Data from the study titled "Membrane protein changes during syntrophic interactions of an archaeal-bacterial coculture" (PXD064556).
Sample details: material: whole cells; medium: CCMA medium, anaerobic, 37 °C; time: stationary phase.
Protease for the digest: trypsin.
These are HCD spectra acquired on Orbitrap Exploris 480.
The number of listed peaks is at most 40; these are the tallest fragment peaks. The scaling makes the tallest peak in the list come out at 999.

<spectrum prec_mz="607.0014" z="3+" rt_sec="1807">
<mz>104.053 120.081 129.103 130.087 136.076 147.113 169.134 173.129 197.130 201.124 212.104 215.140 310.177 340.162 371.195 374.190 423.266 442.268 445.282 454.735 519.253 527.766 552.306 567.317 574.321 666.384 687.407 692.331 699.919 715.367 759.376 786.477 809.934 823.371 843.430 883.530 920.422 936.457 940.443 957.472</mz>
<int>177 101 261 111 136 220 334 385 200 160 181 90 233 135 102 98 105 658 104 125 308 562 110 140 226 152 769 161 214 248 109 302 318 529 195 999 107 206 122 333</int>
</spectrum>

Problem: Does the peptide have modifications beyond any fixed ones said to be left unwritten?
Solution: Yes, record oxidation on M4.

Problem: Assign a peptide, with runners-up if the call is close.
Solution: ISTM[Oxidation]KDMLPVLEQVAK (confidence 95%)

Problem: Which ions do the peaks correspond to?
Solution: 104.053 [imm(M)]; 129.103 [y1-H2O]; 130.087 [y1-NH3]; 147.113 [y1]; 169.134 [PV-CO internal]; 173.129 [a2]; 197.130 [PV internal]; 201.124 [b2]; 371.195 [LEQ internal]; 442.268 [y8(2+)]; 445.282 [y4]; 567.317 [PVLEQ internal]; 574.321 [y5]; 666.384 [PVLEQV internal]; 687.407 [y6]; 692.331 [b6]; 759.376 [b7-CH4SO]; 786.477 [y7]; 809.934 [y14(2+)]; 823.371 [b7]; 883.530 [y8]; 936.457 [b8]

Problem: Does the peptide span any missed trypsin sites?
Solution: Yes, 1: after K5.